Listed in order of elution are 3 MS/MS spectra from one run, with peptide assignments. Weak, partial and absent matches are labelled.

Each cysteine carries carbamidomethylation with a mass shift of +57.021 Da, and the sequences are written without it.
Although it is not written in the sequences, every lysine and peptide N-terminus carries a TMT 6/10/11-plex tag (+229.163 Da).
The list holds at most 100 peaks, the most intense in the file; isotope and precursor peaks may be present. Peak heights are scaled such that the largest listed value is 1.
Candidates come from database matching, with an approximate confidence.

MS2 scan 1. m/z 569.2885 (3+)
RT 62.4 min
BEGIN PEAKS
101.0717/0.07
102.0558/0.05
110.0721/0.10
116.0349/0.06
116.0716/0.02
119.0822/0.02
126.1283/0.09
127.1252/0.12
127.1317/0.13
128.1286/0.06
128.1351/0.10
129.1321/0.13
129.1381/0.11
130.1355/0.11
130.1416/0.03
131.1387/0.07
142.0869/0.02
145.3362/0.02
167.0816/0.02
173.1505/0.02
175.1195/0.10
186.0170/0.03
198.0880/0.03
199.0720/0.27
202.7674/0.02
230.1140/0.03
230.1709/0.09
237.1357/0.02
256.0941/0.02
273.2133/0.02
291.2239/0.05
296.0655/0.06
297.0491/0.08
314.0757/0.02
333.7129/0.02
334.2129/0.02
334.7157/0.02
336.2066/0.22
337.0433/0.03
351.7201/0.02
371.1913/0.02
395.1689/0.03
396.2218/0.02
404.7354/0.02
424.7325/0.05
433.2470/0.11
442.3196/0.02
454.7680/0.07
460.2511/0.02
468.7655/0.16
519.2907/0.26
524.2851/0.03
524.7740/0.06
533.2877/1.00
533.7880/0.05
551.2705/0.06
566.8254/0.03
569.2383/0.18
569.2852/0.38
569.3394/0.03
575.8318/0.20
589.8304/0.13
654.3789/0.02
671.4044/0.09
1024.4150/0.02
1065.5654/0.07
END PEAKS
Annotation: [(186.0170, "y(1) +S(+79.97)"), (314.0757, "y(2) +Q"), (671.4044, "b(4)"), (336.2066, "b(4)++"), (404.7354, "b(5)++ +H"), (433.2470, "b(6)++ +G"), (468.7655, "b(7)++ +A"), (1065.5654, "b(8) +E"), (533.2877, "b(8)++"), (589.8304, "b(9)++ +I"), (296.0655, "y(2)-H2O"), (297.0491, "y(2)-NH3"), (654.3789, "b(4)-NH3"), (396.2218, "b(5)-NH3++"), (424.7325, "b(6)-NH3++"), (460.2511, "b(7)-NH3++"), (524.2851, "b(8)-H2O++"), (524.7740, "b(8)-NH3++"), (273.2133, "a(1)"), (569.2852, "prec+++"), (230.1140, "TQ internal"), (371.1913, "GAEI internal"), (395.1689, "HGAE internal"), (101.0717, "Q immonium"), (102.0558, "E immonium"), (110.0721, "H immonium"), (230.1709, "tag ion"), (126.1283, "tag reporter"), (127.1252, "tag reporter"), (127.1317, "tag reporter"), (128.1286, "tag reporter"), (128.1351, "tag reporter"), (129.1321, "tag reporter"), (129.1381, "tag reporter"), (130.1355, "tag reporter"), (130.1416, "tag reporter"), (131.1387, "tag reporter"), (533.7880, "b(8)++ M+1")]
Candidates, best first:
1) ARVDHGAEIITQS(+79.97) [confident, 99%]
Modifications: phosphorylation on S13

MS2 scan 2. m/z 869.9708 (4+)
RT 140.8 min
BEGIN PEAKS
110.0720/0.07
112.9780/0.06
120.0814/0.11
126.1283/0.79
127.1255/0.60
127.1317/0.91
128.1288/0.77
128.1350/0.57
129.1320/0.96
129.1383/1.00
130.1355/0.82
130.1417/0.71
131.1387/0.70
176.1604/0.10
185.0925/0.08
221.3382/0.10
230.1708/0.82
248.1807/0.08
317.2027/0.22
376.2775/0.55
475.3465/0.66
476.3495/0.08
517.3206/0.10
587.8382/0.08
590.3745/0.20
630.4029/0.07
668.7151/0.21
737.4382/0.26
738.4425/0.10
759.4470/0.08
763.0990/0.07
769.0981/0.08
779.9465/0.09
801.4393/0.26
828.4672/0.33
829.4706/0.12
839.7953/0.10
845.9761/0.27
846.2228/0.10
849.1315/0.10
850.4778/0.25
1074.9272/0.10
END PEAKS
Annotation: [(376.2775, "y(1) +K"), (475.3465, "y(2) +V"), (590.3745, "y(3) +D"), (737.4382, "y(4) +F"), (317.2027, "b(1) +S"), (517.3206, "b(3) +SI"), (630.4029, "b(4) +L"), (759.4470, "b(5) +E"), (828.4672, "b(6)-H3PO4"), (120.0814, "F immonium"), (230.1708, "tag ion"), (126.1283, "tag reporter"), (127.1255, "tag reporter"), (127.1317, "tag reporter"), (128.1288, "tag reporter"), (128.1350, "tag reporter"), (129.1320, "tag reporter"), (129.1383, "tag reporter"), (130.1355, "tag reporter"), (130.1417, "tag reporter"), (131.1387, "tag reporter"), (476.3495, "y(2) M+1"), (738.4425, "y(4) M+1"), (829.4706, "b(6)-H3PO4 M+1")]
Candidates, best first:
1) SSILES(+79.97)PKKCSN(+0.98)GVQQEVFDVK [leaning, 65%]
2) SSILES(+79.97)PKKCSNGVQQEVFDVK isolated at M+1 [doubtful, 15%]

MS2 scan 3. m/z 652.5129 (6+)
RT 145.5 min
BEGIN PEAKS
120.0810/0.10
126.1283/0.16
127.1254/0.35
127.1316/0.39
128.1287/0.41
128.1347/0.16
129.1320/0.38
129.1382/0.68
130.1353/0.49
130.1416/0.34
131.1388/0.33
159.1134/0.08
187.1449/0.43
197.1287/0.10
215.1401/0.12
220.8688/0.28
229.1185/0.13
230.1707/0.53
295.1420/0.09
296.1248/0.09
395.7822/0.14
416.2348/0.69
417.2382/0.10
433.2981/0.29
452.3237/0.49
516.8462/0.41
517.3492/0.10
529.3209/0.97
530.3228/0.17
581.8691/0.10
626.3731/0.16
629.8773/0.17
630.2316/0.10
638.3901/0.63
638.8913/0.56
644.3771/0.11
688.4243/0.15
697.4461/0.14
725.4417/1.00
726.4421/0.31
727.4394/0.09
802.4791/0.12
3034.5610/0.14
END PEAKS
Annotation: [(433.2981, "y(2) +GK"), (395.7822, "y(3)++ +K"), (452.3237, "y(4)++ +L"), (516.8462, "y(5)++ +E"), (638.3901, "y(7)++ +NE"), (416.2348, "b(2) +AD"), (529.3209, "b(3) +L"), (626.3731, "b(4) +P"), (725.4417, "b(5) +V"), (629.8773, "y(7)-NH3++"), (697.4461, "a(5)"), (197.1287, "PV internal"), (229.1185, "DL internal"), (230.1707, "tag ion"), (126.1283, "tag reporter"), (127.1254, "tag reporter"), (127.1316, "tag reporter"), (128.1287, "tag reporter"), (128.1347, "tag reporter"), (129.1320, "tag reporter"), (129.1382, "tag reporter"), (130.1353, "tag reporter"), (130.1416, "tag reporter"), (131.1388, "tag reporter"), (417.2382, "b(2) M+1"), (517.3492, "y(5)++ M+1"), (530.3228, "b(3) M+1"), (638.8913, "y(7)++ M+1"), (726.4421, "b(5) M+1"), (727.4394, "b(5) M+2")]
Candidates, best first:
1) ADLPVIT(+79.97)IDPAS(+79.97)PQSPESVDLVNEELKGK isolated at M+1 [doubtful, 25%]
2) ADLPVIT(+79.97)IDPASPQS(+79.97)PESVDLVNEELKGK isolated at M+1 [doubtful, 25%]
3) ADLPVITIDPAS(+79.97)PQS(+79.97)PESVDLVNEELKGK isolated at M+1 [doubtful, 10%]
4) ADLPVIT(+79.97)IDPAS(+79.97)PQSPESVDLVN(+0.98)EELKGK [doubtful, 10%]

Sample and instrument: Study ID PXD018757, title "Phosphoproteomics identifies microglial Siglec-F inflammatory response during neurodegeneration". The sample is from Mus musculus. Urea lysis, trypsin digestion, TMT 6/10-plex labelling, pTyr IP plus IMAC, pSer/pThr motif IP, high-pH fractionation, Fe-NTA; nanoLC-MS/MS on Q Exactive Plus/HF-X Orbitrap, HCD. Recorded for this sample: method: TMT labelled, phosphopeptide enrichment, LC-MS/MS. Digestion: trypsin. Fragmentation was carried out by HCD.